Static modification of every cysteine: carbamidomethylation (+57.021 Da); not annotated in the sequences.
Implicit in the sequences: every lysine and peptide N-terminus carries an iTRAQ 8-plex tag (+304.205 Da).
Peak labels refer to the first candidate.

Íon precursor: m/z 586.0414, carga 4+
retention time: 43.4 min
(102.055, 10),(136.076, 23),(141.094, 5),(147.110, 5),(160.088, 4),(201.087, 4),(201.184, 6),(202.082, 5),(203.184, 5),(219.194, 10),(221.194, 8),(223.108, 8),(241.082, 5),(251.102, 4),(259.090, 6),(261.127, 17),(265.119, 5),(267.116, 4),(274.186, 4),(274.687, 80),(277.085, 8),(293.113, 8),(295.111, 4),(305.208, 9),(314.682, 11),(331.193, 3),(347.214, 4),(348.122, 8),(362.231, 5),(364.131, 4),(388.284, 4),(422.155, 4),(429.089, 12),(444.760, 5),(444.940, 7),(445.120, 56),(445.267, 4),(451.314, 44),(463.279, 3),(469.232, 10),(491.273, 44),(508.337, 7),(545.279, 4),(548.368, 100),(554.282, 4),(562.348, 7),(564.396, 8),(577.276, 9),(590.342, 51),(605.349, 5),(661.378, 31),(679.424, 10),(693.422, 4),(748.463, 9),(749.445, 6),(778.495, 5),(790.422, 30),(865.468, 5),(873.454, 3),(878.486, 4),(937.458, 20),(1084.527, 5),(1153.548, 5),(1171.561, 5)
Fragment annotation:
y1 451.314
y2 548.368
y2^2+ 274.687
y4 749.445
y5 878.486
b1 362.231
b2 491.273
b3 590.342
b4 661.378
b5 790.422
b6 937.458
b7 1084.527
b8 1171.561
y7-NH3^2+ 577.276
b6-CH4SO 873.454
b8-H2O 1153.548
a2 463.279
a3 562.348
int. AE 201.087
int. SN 202.082
int. SY-CO 223.108
int. EE-H2O 241.082
int. SY 251.102
int. EE 259.090
int. YE-CO 265.119
int. M(+15.99)F-CO 267.116
int. EM(+15.99) 277.085
int. YE 293.113
int. M(+15.99)F 295.111
int. AEM(+15.99) 348.122
int. YEE 422.155
E immonium 102.055
Y immonium 136.076
intact tag 305.208
Top candidate: GEVAEM(+15.99)FSYEESNPK
Est. probability: 99%
Other possibilities: -
Molecular formula: C88[13C]14H157N23[15N]2O35S
Intensity explained: 70%
Backbone bonds with an ion: 12 of 14
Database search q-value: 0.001
Protein: Histocompatibility 13 (Predicted), isoform CRA_d (Hm13, A6KHP9)
Position in protein: 338-352
Precursor neutral mass: 2340.136 Da
Order not fixed by the main ion series: Y9-E10, S12-N13

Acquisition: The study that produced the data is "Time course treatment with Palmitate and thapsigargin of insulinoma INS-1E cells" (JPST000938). The sample under study is from Rattus rattus. Conditions of this sample: material: INS-1E insulinoma cells; strain: INS-1E. The proteins had been digested by trypsin. Fragmentation was carried out by HCD, with LTQ Orbitrap Velos as the instrument.